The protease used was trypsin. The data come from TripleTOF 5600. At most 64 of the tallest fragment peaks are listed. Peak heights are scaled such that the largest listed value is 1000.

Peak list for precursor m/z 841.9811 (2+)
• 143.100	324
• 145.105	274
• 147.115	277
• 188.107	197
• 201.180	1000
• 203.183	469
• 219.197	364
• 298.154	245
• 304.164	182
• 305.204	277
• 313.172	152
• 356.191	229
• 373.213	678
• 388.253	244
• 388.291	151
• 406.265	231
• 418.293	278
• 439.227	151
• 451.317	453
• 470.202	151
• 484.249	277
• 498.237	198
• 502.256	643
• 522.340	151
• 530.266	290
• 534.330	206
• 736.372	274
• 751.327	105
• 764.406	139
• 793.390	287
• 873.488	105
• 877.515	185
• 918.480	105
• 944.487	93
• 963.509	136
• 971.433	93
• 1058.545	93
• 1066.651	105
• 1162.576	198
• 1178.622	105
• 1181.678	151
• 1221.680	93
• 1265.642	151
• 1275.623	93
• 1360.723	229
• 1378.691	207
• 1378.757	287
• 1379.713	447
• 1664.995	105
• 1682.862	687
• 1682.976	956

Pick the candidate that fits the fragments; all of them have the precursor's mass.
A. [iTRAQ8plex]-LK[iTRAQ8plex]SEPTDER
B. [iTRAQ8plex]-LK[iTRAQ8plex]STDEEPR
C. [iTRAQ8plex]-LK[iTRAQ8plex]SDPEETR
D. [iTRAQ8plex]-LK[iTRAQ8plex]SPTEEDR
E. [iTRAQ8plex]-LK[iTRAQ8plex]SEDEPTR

Best fit: E
b and y ions matched to peaks: 4 for A, 3 for B, 2 for C, 2 for D and 6 for E.

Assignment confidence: 95%
Assigned peaks:
y3-NH3+ 356.191
y3+ 373.213
b1+ 418.293
y4-H2O+ 484.249
y4+ 502.256
b4+ 1066.651
b5+ 1181.678
y8+ 1265.642